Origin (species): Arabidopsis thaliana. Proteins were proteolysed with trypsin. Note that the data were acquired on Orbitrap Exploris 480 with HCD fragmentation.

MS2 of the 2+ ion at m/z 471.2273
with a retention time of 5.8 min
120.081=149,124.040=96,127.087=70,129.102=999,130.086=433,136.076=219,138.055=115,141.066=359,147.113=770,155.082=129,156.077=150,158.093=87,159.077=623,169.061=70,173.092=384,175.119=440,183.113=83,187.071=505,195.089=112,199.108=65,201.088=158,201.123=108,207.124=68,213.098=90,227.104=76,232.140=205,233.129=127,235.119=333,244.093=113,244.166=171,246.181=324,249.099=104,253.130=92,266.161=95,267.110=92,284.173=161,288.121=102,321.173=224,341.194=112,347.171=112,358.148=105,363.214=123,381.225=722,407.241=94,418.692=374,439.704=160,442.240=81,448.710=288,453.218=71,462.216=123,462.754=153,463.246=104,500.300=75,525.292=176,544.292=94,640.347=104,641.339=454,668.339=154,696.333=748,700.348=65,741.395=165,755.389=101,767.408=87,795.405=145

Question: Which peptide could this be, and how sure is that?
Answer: GENPYPHK [0.99]

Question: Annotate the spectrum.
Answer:
147.113,y1
284.173,y2
381.225,y3
544.292,y4
641.339,y5
321.173,y5^2
755.389,y6
187.071,b2
129.102,y1-H2O
130.086,y1-NH3
266.161,y2-H2O
363.214,y3-H2O
169.061,b2-H2O
159.077,a2
462.216,precursor-H2O^2
136.076,imm. Y

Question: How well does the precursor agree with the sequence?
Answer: Theoretical m/z = 471.2274, thus error = -0.2 ppm.

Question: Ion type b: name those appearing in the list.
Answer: b2.

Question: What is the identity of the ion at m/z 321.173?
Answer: The identity of the m/z 321.173 peak is y5^2: the last 5 residues (PYPHK), charge 2+.